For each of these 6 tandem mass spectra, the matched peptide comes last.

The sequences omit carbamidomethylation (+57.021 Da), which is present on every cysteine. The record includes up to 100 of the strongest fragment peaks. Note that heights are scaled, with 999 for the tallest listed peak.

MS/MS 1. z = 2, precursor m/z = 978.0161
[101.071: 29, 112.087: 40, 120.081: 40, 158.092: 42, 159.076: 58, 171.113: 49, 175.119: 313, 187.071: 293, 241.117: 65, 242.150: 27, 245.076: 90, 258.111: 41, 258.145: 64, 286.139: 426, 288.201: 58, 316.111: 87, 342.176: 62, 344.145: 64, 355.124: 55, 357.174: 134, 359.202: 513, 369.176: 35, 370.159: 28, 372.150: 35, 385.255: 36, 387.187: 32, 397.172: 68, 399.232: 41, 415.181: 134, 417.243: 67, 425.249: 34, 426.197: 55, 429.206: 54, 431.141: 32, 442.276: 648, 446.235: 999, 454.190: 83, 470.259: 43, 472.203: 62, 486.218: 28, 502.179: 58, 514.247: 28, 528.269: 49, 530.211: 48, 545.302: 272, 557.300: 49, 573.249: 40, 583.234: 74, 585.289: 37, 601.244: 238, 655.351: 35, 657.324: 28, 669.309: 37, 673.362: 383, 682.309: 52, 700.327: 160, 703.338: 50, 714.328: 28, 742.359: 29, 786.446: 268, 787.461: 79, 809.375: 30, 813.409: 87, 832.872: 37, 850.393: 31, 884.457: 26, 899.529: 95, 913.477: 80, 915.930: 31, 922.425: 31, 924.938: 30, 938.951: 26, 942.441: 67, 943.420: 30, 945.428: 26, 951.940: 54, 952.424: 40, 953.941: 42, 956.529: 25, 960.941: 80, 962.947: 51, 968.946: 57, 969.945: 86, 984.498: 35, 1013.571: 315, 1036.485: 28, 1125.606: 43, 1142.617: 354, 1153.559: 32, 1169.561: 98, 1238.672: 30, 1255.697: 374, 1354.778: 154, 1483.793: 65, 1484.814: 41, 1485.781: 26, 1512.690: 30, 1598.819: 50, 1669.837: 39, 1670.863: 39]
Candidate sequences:
  DAVADEVLENLLQVSPSR, 0.90
Explained intensity: 64%
Cleavages seen: 15 of 17
Ion assignments: 175.119 [y1]; 359.202 [y3]; 446.235 [y4]; 545.302 [y5]; 673.362 [y6]; 786.446 [y7]; 899.529 [y8]; 1013.571 [y9]; 1142.617 [y10]; 1255.697 [y11]; 187.071 [b2]; 286.139 [b3]; 357.174 [b4]; 472.203 [b5]; 601.244 [b6]; 942.441 [b9]; 1169.561 [b11]; 158.092 [y1-NH3]; 342.176 [y3-NH3]; 429.206 [y4-NH3]; 655.351 [y6-H2O]; 1238.672 [y11-NH3]; 454.190 [b5-H2O]; 583.234 [b6-H2O]; 682.309 [b7-H2O]; 159.076 [a2]; 258.145 [a3]; 573.249 [a6]; 171.113 [internal AV]; 242.150 [internal LQ]; 245.076 [internal DE]; 316.111 [internal ADE]; 344.145 [internal DEV]; 415.181 [internal VADE]; 470.259 [internal LENL]; 101.071 [immonium Q]; 112.087 [immonium R-NH3]

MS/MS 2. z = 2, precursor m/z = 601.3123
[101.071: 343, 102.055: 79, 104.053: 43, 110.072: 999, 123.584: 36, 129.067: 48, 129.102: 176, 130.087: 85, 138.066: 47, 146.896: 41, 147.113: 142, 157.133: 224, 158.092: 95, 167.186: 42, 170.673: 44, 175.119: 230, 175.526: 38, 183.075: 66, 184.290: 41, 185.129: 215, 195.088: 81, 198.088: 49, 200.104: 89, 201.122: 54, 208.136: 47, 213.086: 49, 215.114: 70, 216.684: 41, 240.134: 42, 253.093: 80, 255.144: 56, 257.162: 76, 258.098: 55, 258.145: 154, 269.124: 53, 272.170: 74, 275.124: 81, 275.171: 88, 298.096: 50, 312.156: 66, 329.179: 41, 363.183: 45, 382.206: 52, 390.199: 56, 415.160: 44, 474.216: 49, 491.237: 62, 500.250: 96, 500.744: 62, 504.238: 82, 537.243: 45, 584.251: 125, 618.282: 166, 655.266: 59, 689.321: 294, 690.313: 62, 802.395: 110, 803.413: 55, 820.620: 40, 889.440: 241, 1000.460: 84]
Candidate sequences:
  LAQSLANNDQK, 0.99
Explained intensity: 45%
Cleavages seen: 9 of 10
Ion assignments: 147.113 [y1]; 275.171 [y2]; 390.199 [y3]; 504.238 [y4]; 618.282 [y5]; 689.321 [y6]; 802.395 [y7]; 889.440 [y8]; 185.129 [b2]; 129.102 [y1-H2O]; 130.087 [y1-NH3]; 257.162 [y2-H2O]; 258.145 [y2-NH3]; 1000.460 [y9-NH3]; 500.250 [y9-H2O 2+]; 500.744 [y9-NH3 2+]; 382.206 [b4-H2O]; 157.133 [a2]; 415.160 [internal ANND]; 101.071 [immonium Q]

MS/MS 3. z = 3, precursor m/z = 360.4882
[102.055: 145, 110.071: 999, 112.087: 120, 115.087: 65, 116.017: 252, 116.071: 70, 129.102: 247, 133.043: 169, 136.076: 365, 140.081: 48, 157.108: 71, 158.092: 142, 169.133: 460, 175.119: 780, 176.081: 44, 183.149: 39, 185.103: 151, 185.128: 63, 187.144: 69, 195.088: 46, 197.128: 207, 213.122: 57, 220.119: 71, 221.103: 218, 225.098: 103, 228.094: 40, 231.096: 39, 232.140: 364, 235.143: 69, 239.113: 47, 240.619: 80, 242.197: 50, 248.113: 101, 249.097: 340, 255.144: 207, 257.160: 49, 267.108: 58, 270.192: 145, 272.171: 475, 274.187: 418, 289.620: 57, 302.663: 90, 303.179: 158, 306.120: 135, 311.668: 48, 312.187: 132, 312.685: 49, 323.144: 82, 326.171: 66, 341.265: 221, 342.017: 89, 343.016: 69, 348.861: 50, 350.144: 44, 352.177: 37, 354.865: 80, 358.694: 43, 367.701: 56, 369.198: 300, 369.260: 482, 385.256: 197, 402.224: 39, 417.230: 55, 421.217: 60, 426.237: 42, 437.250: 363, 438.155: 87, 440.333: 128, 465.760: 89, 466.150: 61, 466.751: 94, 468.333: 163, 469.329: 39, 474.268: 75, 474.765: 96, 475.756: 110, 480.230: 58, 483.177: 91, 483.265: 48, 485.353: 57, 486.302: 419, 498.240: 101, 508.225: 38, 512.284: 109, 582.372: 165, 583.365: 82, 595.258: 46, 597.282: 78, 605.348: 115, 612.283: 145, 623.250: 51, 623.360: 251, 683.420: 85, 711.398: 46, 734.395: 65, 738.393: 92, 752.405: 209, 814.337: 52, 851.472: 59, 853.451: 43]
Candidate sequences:
  QHGCCYVR, 0.99
Explained intensity: 32%
Cleavages seen: 6 of 7
Ion assignments: 175.119 [y1]; 274.187 [y2]; 437.250 [y3]; 597.282 [y4]; 814.337 [y6]; 323.144 [b3]; 483.177 [b4]; 157.108 [y1-H2O]; 158.092 [y1-NH3]; 257.160 [y2-NH3]; 248.113 [b2-H2O]; 249.097 [b2-NH3]; 306.120 [b3-NH3]; 466.150 [b4-NH3]; 110.071 [immonium H]; 112.087 [immonium R-NH3]; 133.043 [immonium C(cam)]; 136.076 [immonium Y]

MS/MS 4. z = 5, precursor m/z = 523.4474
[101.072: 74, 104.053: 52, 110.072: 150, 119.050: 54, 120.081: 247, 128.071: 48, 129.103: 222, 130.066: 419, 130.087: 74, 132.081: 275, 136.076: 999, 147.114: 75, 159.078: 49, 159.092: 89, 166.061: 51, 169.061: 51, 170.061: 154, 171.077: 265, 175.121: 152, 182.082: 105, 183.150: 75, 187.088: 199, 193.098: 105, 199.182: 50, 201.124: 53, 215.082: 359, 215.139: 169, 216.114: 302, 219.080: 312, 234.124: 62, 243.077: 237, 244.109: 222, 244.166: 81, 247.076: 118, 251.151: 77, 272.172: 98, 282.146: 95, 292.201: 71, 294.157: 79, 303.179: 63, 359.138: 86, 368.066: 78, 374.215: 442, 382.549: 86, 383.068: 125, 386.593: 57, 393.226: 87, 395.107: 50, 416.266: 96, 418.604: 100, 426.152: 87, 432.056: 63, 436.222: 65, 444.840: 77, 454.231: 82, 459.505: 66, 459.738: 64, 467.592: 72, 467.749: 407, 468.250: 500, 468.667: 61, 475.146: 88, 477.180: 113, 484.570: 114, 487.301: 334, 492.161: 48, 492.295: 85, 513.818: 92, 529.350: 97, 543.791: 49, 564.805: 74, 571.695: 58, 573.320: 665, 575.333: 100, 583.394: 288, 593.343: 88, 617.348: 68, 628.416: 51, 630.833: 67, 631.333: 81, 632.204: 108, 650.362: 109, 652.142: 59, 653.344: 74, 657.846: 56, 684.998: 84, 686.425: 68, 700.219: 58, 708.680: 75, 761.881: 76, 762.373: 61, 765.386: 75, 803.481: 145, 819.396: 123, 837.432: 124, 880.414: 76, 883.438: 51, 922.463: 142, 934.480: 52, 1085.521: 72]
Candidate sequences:
  GWDMATGEKDFDDPLNQQHRPR, 0.90
Explained intensity: 25%
Cleavages seen: 12 of 21
Ion assignments: 175.121 [y1]; 272.172 [y2]; 468.250 [y7 2+]; 573.320 [y9 2+]; 382.549 [y9 3+]; 630.833 [y10 2+]; 761.881 [y12 2+]; 819.396 [y13 2+]; 883.438 [y14 2+]; 684.998 [y17 3+]; 708.680 [y18 3+]; 244.109 [b2]; 359.138 [b3]; 459.738 [y7-NH3 2+]; 564.805 [y9-NH3 2+]; 216.114 [a2]; 101.072 [immonium Q]; 104.053 [immonium M]; 110.072 [immonium H]; 120.081 [immonium F]; 159.092 [immonium W]; 631.333 [y10 2+ isotope]

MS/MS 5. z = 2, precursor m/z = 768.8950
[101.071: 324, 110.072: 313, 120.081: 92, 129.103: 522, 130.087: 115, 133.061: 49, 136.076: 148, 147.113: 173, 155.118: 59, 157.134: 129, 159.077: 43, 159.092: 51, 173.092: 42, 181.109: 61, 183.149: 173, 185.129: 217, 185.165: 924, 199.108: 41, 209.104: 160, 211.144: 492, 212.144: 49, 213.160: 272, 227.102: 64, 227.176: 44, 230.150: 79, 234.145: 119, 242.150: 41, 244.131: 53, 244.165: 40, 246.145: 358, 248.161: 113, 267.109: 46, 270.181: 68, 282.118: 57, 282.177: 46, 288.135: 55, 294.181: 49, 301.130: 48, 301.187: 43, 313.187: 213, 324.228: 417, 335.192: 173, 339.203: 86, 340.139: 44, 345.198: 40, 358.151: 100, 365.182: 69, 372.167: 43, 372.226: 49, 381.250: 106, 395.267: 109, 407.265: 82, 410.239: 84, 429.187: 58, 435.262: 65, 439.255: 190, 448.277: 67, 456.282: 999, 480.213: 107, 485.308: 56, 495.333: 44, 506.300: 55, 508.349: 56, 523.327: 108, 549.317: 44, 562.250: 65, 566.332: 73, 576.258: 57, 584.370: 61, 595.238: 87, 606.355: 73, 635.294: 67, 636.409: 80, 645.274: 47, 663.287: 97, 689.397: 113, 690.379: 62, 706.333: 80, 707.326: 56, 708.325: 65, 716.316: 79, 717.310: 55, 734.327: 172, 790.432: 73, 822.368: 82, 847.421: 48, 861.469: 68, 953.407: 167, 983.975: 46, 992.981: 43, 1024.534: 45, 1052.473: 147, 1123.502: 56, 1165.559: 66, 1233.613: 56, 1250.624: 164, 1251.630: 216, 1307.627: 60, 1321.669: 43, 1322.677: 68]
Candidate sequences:
  KTAALVMNIDDMSK, 0.90
Explained intensity: 17%
Cleavages seen: 12 of 13
Ion assignments: 147.113 [y1]; 234.145 [y2]; 365.182 [y3]; 480.213 [y4]; 595.238 [y5]; 708.325 [y6]; 822.368 [y7]; 953.407 [y8]; 1052.473 [y9]; 1165.559 [y10]; 1307.627 [y12]; 230.150 [b2]; 301.187 [b3]; 372.226 [b4]; 485.308 [b5]; 584.370 [b6]; 129.103 [y1-H2O]; 130.087 [y1-NH3]

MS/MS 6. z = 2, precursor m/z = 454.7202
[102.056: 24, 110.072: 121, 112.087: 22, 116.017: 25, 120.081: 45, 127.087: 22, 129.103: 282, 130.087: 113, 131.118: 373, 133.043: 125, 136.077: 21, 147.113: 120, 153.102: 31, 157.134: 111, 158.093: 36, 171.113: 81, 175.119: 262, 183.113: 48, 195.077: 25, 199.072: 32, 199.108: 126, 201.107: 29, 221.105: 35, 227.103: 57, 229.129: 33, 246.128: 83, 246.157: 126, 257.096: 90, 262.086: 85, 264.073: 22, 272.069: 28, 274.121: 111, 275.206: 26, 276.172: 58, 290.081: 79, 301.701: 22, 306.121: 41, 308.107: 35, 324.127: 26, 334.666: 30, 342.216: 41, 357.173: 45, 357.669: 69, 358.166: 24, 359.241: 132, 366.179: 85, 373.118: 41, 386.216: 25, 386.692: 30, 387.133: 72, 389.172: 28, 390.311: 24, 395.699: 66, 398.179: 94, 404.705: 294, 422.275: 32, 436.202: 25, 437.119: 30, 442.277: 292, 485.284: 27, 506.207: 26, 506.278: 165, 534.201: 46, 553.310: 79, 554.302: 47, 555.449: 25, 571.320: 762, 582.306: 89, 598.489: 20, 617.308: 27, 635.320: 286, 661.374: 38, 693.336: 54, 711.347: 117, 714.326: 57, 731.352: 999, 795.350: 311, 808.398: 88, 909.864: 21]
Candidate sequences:
  ICEM[Oxidation]LAR, 0.99
Explained intensity: 52%
Cleavages seen: 6 of 6
Ion assignments: 175.119 [y1]; 246.157 [y2]; 359.241 [y3]; 506.278 [y4]; 635.320 [y5]; 795.350 [y6]; 398.179 [y6 2+]; 274.121 [b2]; 158.093 [y1-NH3]; 229.129 [y2-NH3]; 342.216 [y3-NH3]; 442.277 [y4-CH4SO]; 571.320 [y5-CH4SO]; 617.308 [y5-H2O]; 731.352 [y6-CH4SO]; 366.179 [y6-CH4SO 2+]; 389.172 [y6-H2O 2+]; 246.128 [a2]; 437.119 [internal CEM[Oxidation]]; 102.056 [immonium E]; 112.087 [immonium R-NH3]; 133.043 [immonium C(cam)]

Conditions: The peptides come from proteins digested with trypsin. Spectra were recorded on Q Exactive HF using HCD fragmentation.